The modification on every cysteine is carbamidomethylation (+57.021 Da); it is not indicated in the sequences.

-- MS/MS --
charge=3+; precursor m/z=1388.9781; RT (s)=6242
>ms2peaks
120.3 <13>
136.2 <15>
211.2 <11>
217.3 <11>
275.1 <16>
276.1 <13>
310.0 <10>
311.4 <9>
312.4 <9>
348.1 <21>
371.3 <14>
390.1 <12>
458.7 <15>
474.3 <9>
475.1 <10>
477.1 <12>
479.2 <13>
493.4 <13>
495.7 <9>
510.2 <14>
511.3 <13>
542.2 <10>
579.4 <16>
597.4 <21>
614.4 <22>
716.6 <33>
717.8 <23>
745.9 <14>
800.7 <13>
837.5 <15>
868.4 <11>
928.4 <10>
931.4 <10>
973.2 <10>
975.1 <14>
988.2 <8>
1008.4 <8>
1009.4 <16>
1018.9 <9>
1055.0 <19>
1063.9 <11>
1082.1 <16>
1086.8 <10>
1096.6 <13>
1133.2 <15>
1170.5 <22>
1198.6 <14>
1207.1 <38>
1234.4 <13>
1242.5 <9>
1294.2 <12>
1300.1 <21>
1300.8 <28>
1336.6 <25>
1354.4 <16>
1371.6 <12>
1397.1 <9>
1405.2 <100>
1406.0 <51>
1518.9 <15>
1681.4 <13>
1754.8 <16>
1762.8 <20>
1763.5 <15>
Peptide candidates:
  EYDSFPTFEQLPLWGFDGSSTQQAEGSSSDCVLKPVR, probability 0.60
  something unlisted, probability 0.40
What each peak is:
| m/z | ion |
|---|---|
| 371.3 | y3+ |
| 975.1 | y18++ |
| 1018.9 | y19++ |
| 1405.2 | y26++ |
| 1762.8 | y32++ |
| 275.1 | b2-H2O+ |
| 390.1 | b3-H2O+ |
| 477.1 | b4-H2O+ |
| 120.3 | imm F |
| 136.2 | imm Y |

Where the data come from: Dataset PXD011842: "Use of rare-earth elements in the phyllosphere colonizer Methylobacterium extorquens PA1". This one is from Methylorubrum extorquens PA1. Protease used: trypsin. Mass spectrometer: Orbitrap Fusion. Fragmentation method: HCD. Fragment masses are of low resolution, good to about 0.5 m/z.